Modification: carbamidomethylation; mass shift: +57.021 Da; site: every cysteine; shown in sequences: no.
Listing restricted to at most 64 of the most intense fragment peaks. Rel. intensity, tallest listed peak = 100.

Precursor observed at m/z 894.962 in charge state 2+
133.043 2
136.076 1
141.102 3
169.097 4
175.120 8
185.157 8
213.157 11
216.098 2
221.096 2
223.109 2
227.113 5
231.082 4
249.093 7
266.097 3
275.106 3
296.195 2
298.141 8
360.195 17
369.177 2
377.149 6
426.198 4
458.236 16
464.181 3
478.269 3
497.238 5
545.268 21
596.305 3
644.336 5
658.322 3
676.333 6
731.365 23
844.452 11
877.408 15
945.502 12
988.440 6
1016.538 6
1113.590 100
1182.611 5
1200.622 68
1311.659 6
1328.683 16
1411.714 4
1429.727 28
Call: IVM[+15.9949]TQSPATLSVSPGER
Conf.: 99%
Other possibilities: none
Mods: oxidation on M3; Calculated monoisotopic mass: 1787.9087 Da; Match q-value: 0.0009; Precursor neutral mass: 1787.909 Da; Stretches of unproven order: I1-M3, P14-E16
Fragment assignments: 141.102 = int(PA-CO); 169.097 = int(PA); 175.120 = y1; 216.098 = int(QS); 221.096 = int(M[+15.9949]T-CO); 249.093 = int(M[+15.9949]T); 296.195 = b3-CH4SO; 360.195 = b3; 377.149 = int(M[+15.9949]TQ); 458.236 = y4; 464.181 = int(M[+15.9949]TQS); 545.268 = y5; 644.336 = y6; 658.322 = b6-H2O; 676.333 = b6; 731.365 = y7; 844.452 = y8; 945.502 = y9; 1016.538 = y10; 1113.590 = y11; 1182.611 = y12-H2O; 1200.622 = y12; 1311.659 = y13-NH3; 1328.683 = y13; 1411.714 = b14-NH3; 1429.727 = y14

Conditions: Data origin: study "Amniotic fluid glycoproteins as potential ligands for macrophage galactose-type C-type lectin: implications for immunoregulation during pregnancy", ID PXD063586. The sample analysed here came from Homo sapiens. Conditions of this sample: material: amniotic fluid. Enzymatic digestion was performed using trypsin. Note that the instrument was Orbitrap Exploris 480.